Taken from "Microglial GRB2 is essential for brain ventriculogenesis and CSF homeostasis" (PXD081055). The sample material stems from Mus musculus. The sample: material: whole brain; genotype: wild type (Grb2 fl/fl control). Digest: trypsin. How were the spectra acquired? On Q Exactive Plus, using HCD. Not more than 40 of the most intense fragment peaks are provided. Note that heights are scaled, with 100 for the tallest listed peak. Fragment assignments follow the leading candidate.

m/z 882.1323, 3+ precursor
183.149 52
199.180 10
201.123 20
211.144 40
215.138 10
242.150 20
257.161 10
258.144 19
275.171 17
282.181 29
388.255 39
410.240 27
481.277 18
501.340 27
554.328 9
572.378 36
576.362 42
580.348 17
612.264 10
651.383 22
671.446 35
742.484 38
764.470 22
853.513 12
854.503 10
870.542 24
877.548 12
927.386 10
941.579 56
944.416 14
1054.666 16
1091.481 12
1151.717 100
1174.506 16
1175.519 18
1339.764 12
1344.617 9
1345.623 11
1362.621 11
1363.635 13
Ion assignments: y2 at 275.171 | y3 at 388.255 | y4 at 501.340 | y5 at 572.378 | y6 at 671.446 | y7 at 742.484 | y8 at 870.542 | y9 at 941.579 | y10 at 1054.666 | y11 at 1151.717 | y11(2+) at 576.362 | b2 at 201.123 | b3 at 258.144 | b8 at 944.416 | b9 at 1091.481 | y2-H2O at 257.161 | y8-NH3 at 853.513 | b6-NH3 at 612.264 | b8-NH3 at 927.386 | b12-H2O at 1344.617 | internal PL-CO at 183.149 | internal PL at 211.144 | internal TL at 215.138 | internal LQ at 242.150 | internal PLA at 282.181 | internal PLAQ at 410.240 | internal PLAQA at 481.277 | internal PLAQAV at 580.348 | b12-H2O 13C at 1345.623
Putative IDs: {"SLGNEQWEFTLGMPLAQAVAILQK": 0.99}
Modified residues: none; Share of listed intensity explained: 83%; Backbone bonds with an ion: 14 of 23; Protein's organism: Mus musculus; Measured neutral mass: 2643.375 Da